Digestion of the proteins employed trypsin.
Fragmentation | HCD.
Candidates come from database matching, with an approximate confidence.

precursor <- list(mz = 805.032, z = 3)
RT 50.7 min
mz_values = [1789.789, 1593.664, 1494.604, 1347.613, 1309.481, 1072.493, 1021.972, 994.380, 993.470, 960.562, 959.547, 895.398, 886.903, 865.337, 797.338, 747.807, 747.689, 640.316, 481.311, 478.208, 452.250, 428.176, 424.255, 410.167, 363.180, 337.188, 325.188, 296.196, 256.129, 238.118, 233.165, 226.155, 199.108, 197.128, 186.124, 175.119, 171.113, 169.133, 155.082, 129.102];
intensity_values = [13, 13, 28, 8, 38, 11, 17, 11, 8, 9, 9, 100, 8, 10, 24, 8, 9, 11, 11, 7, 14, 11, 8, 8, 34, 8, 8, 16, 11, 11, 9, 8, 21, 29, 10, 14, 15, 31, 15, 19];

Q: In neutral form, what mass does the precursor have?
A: (m/z − 1.00728) × 3 = 2412.074 Da.

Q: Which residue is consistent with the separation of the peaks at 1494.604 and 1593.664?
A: The gap is 99.060, which matches valine (V), residue mass 99.068.

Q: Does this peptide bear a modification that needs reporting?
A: None.

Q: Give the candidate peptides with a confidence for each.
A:
  GDPTGPVPVVGKGEEEEEEDGMR	99%

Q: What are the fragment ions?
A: 175.119 (y1+); 363.180 (y3+); 478.208 (y4+); 865.337 (y7+); 994.380 (y8+); 1309.481 (y11+); 1494.604 (y13+); 747.807 (y13++); 1593.664 (y14+); 797.338 (y14++); 1789.789 (y16+); 895.398 (y16++); 993.470 (y18++); 1021.972 (y19++); 1072.493 (y20++); 428.176 (b5+); 410.167 (b5-H2O+); 155.082 (internal-GP); 169.133 (internal-PV-CO); 171.113 (internal-PT-CO); 186.124 (internal-GK); 197.128 (internal-PV); 199.108 (internal-PT); 238.118 (internal-PTG-H2O); 256.129 (internal-PTG); 296.196 (internal-VPV); 452.250 (internal-PTGPV); 481.311 (internal-PVVGK)

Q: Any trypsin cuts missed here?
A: 1; cleavage was missed after K12.

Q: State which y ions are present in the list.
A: y1, y3, y4, y7, y8, y11, y13, y14, y16, y18, y19 and y20.

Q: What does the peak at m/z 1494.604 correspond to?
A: The peak at m/z 1494.604 is assigned to y13+, which represents the last 13 residues (GKGEEEEEEDGMR), charge 1+.